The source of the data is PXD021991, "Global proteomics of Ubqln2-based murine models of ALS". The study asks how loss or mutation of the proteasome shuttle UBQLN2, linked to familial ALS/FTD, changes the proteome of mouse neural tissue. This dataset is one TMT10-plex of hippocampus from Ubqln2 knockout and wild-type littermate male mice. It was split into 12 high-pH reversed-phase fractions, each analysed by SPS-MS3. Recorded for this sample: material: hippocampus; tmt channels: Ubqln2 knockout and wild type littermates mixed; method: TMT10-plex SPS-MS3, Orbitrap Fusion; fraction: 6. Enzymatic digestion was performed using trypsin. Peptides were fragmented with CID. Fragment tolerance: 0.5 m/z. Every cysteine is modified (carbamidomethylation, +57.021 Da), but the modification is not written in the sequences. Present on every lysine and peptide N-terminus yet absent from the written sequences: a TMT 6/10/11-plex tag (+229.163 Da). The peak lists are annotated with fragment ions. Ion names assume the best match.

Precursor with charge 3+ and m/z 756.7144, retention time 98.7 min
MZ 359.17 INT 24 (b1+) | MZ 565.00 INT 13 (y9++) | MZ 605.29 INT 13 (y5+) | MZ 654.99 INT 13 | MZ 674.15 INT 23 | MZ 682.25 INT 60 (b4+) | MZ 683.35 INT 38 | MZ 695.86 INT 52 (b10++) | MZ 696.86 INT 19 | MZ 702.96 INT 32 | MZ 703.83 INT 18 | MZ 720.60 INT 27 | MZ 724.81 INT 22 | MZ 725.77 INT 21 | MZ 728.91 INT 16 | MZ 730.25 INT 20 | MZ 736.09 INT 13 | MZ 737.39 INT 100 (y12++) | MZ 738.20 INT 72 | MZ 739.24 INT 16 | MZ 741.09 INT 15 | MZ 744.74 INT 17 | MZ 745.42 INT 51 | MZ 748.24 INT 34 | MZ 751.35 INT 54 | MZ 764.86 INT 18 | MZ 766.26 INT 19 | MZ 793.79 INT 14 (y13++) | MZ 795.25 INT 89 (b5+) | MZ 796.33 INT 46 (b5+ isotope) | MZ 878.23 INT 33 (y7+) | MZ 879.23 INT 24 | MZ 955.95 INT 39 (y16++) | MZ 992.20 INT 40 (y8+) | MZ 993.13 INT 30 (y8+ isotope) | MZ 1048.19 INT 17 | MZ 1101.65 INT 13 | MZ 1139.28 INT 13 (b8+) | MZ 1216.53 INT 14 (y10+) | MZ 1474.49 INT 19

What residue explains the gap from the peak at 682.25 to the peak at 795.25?
Gap: 113.00 | Match: leucine or isoleucine (L/I) | Residue mass: 113.08

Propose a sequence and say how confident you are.
* EPIILPCSHNLCQACAR (very high, 99%)